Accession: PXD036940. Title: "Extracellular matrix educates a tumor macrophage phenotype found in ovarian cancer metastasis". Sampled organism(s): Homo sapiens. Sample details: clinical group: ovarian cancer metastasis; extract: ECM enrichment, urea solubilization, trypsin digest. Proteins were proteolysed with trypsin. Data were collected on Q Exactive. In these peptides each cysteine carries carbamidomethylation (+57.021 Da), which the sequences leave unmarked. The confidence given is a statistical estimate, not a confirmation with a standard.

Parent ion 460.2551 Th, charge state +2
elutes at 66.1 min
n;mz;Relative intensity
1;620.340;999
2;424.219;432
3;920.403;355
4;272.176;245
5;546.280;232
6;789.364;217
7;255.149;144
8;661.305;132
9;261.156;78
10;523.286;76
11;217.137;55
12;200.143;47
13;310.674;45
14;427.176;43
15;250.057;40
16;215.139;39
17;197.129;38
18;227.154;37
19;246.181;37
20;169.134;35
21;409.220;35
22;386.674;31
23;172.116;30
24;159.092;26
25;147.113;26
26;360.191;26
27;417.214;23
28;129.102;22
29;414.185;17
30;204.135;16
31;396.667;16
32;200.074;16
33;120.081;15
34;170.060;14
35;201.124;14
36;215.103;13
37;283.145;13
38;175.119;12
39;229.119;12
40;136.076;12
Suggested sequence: WIPVYGGK
Confidence: firm, 99%
Formula: C46H66N10O10
Error: -0.8 ppm
Explained intensity: 57%
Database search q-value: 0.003
Source protein: Collagen alpha-1(XIV) chain (COL14A1, Q05707)
Neutral mass: 918.496 Da
Peptide ends: one end was not made by the enzyme
Residues the ladder does not order: W1-I2
Peaks accounted for: 129.102 (y1-H2O+) | 136.076 (immonium Y) | 147.113 (y1+) | 159.092 (immonium W) | 169.134 (PV-CO internal) | 197.129 (PV internal) | 204.135 (y2+) | 261.156 (y3+) | 272.176 (a2+) | 310.674 (y6++) | 360.191 (PVY internal) | 417.214 (PVYG internal) | 424.219 (y4+) | 523.286 (y5+) | 620.340 (y6+)